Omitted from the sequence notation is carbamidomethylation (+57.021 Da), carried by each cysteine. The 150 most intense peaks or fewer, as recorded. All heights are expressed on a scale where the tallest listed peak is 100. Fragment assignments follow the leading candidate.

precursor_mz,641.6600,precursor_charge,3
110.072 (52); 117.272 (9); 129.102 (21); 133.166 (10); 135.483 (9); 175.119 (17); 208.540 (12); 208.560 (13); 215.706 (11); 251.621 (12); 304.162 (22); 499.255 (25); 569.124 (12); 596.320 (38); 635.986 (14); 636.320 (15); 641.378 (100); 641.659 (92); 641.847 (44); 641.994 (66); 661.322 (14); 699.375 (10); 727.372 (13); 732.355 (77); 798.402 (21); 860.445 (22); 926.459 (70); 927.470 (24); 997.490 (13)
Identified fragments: 175.119 is y1 | 304.162 is y2 | 661.322 is y5 | 732.355 is y6 | 860.445 is y7 | 997.490 is y8 | 499.255 is y8^2 | 727.372 is b6 | 798.402 is b7 | 926.459 is b8 | 596.320 is b10^2 | 699.375 is a6 | 635.986 is precursor-17^3 | 641.659 is precursor^3 | 110.072 is imm. H | 636.320 is precursor-17^3 13C | 641.994 is precursor^3 13C | 927.470 is b8 13C
Leading candidate: RLEEQAAQHKADIEER (confidence 0.99)
PTMs: none | Precursor error: -1.3 ppm | Share of listed intensity explained: 70% | Cleavages seen: 8 of 15 | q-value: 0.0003 | Organism: Homo sapiens | Residues whose order the peaks leave open: R1-A6, D12-E14

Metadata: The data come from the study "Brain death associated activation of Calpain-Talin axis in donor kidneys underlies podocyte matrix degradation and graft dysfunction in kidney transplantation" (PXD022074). Material from Homo sapiens was analysed. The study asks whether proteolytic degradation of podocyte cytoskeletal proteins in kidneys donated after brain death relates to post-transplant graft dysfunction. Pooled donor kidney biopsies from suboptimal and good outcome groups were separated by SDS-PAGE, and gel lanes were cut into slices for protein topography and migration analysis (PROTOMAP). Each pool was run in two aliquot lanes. Cleavage enzyme: trypsin. The spectra were recorded on Q Exactive HF.